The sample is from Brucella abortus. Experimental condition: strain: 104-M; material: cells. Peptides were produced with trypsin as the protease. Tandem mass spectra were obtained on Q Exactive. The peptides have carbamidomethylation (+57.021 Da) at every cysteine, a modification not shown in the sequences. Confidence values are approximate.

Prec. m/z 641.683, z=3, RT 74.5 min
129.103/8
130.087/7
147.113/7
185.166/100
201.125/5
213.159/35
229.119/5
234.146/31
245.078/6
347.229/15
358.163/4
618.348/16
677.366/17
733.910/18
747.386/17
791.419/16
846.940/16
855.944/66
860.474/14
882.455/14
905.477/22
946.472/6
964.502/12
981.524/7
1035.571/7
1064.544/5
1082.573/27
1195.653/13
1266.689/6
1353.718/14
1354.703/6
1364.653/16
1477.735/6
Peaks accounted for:
147.11,y1 +K
733.91,y11 2+
791.42,y12 2+ +D
855.94,y13 2+ +E
213.16,b2 +VL
129.10,y1-H2O
130.09,y1-NH3
846.94,y13-H2O 2+
185.17,a2
245.08,internal ED
358.16,internal LED
Suggested sequence: VLEDM[+15.9949]RQEYELIIKK
Posterior probability: 90%
PTMs: oxidation on M5; Formula: C85H143N21O27S; Monoisotopic mass: 1922.0183 Da; Measured neutral mass: 1922.027 Da; Stretches of unproven order: V1-L2, M5-K14